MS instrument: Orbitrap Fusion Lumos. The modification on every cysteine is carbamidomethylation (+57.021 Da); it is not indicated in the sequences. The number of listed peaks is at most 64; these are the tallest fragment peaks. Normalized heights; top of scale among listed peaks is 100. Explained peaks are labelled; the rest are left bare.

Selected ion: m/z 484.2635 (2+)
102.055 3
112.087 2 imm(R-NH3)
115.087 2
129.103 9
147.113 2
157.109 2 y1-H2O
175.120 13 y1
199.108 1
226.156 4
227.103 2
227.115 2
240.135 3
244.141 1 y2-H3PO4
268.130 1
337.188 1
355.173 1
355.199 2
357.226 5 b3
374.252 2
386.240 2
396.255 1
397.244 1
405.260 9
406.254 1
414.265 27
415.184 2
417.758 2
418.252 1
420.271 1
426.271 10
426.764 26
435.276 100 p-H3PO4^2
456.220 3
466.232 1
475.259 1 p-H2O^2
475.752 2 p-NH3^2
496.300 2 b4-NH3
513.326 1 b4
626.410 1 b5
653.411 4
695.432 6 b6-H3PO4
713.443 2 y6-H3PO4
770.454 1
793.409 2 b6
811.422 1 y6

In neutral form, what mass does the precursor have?
The expression (m/z − 1.00728) × 2 evaluates to 966.512 Da.

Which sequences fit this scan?
RVTRLS[Phospho]R (prob. 99%)

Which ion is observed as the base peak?
The signal at m/z 435.276 is annotated p-H3PO4^2: the whole peptide after loss of phosphoric acid.

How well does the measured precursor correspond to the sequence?
The calculated m/z is 484.2635, so the error is 0.0 ppm.

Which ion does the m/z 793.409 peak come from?
You are looking at b6 at m/z 793.409, which corresponds to the first 6 residues (RVTRLS), charge 1+.